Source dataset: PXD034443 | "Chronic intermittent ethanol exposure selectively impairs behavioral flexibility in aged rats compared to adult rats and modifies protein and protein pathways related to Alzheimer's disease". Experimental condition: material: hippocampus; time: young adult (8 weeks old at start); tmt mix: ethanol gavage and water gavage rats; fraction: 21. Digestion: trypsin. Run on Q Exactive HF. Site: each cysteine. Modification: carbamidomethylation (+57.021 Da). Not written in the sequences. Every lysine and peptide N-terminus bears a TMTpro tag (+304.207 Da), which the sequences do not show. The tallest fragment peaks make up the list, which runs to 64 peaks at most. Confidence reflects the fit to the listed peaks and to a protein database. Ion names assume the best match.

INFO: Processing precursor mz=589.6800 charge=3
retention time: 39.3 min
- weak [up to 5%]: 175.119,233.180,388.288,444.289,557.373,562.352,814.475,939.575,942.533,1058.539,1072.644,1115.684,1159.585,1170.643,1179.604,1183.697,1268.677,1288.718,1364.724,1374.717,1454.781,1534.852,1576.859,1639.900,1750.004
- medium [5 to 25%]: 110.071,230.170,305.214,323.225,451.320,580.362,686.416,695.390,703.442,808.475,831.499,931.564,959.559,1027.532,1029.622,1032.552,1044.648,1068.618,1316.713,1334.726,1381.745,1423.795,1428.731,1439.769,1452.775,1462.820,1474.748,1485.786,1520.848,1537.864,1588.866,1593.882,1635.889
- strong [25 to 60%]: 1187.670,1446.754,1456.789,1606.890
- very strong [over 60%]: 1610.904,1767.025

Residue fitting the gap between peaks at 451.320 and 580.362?
The distance between the peaks is 129.042, which fits the residue mass of glutamate (E), 129.043.

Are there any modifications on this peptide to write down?
Negative.

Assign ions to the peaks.
y1 +K	451.320
y2 +E	580.362
y3 +D	695.390
y4 +L	808.475
b3 +RLE	703.442
b4 +Q	831.499
b5 +Q	959.559
b6 +L	1072.644
b7 +D	1187.670
b8 +E	1316.713
y2-H2O	562.352
y8-H2O	1288.718
b2-NH3	557.373
b3-NH3	686.416
b4-NH3	814.475
b5-NH3	942.533
b7-NH3	1170.643
a5	931.564
a6	1044.648
precursor	1767.025
tag ion	305.214

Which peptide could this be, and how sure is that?
RLEQQLDEK (high)

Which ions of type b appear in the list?
b3, b4, b5, b6, b7 and b8.

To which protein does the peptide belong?
Janus kinase and microtubule interacting protein 3 (Jakmip3, A0ABK0KYR5), residues 210 to 218.

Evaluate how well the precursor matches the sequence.
Against the calculated m/z of 589.6801, the error is -0.1 ppm.

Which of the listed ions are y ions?
y1, y2, y3 and y4.